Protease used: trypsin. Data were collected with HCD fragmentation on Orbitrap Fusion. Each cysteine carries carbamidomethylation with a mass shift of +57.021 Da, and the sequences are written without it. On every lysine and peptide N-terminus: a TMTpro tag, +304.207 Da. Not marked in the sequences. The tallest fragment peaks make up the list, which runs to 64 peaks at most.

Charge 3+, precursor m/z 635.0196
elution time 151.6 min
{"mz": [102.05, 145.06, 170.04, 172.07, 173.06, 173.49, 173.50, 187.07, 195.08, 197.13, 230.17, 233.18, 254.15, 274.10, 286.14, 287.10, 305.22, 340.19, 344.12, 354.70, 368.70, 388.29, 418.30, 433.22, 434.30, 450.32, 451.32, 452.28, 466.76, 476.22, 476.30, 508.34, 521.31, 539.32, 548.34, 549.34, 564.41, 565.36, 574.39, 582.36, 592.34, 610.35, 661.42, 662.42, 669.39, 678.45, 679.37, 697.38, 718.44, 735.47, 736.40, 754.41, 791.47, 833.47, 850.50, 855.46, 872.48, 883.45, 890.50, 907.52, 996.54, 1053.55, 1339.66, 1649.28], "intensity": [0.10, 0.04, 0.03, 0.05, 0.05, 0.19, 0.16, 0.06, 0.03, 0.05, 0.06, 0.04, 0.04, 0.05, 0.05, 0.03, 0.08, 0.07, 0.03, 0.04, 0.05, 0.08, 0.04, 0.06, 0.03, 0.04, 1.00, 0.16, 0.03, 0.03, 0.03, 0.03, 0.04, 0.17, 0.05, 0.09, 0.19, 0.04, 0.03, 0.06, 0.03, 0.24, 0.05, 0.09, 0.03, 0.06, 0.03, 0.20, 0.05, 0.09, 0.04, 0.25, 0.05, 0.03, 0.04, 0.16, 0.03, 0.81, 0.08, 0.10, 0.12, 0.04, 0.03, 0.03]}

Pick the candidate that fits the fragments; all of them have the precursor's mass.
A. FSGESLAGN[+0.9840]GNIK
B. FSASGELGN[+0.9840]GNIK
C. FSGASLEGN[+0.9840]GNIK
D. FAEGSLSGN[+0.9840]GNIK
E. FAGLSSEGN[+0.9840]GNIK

Answer: B
Matched b and y ion counts: 11 for A, 14 for B, 12 for C, 10 for D and 10 for E.

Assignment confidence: very strong
Explained peaks: 102.05: immonium E; 145.06: internal SG; 172.07: internal GN; 173.06: internal GN[+0.9840]; 187.07: internal GE; 274.10: internal SGE; 286.14: internal LGN[+0.9840]; 287.10: internal N[+0.9840]GN; 305.22: cleaved tag; 344.12: internal GN[+0.9840]GN; 434.30: y1-NH3; 451.32: y1; 452.28: b1; 521.31: b2-H2O; 539.32: b2; 564.41: y2; 582.36: a3; 592.34: b3-H2O; 610.35: b3; 661.42: y3-NH3; 669.39: a4; 678.45: y3; 679.37: b4-H2O; 697.38: b4; 718.44: y4-NH3; 735.47: y4; 736.40: b5-H2O; 754.41: b5; 833.47: y5-NH3; 850.50: y5; 855.46: a6; 883.45: b6; 890.50: y6-NH3; 907.52: y6; 996.54: b7; 1053.55: b8